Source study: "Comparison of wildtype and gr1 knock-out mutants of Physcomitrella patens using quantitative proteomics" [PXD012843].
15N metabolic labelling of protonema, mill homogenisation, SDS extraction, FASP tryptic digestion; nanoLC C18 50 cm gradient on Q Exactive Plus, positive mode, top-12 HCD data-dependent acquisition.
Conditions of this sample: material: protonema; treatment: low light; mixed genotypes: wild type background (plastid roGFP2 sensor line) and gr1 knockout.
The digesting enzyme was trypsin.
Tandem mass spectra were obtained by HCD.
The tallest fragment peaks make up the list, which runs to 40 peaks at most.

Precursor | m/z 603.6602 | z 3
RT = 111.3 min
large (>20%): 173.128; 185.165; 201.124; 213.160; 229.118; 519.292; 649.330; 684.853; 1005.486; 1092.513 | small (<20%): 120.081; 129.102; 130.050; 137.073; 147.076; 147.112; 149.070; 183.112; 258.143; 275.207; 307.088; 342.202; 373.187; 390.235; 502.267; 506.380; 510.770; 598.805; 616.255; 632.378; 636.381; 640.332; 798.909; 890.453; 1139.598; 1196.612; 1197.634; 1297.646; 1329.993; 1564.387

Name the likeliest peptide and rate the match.
IVEVATGTTDSVFVDKK (0.99)

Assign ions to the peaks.
Imm-F (120.081), y1-H2O (129.102), y1 (147.112), a2 (185.165), internal-VE-CO (201.124), b2 (213.160), internal-VE (229.118), y2 (275.207), b3 (342.202), y3 (390.235), y9-H2O²⁺ (510.770), y11²⁺ (598.805), y5 (636.381), y12-H2O²⁺ (640.332), y12²⁺ (649.330), y13²⁺ (684.853), y15²⁺ (798.909), y10 (1139.598), y11 (1196.612), y12 (1297.646)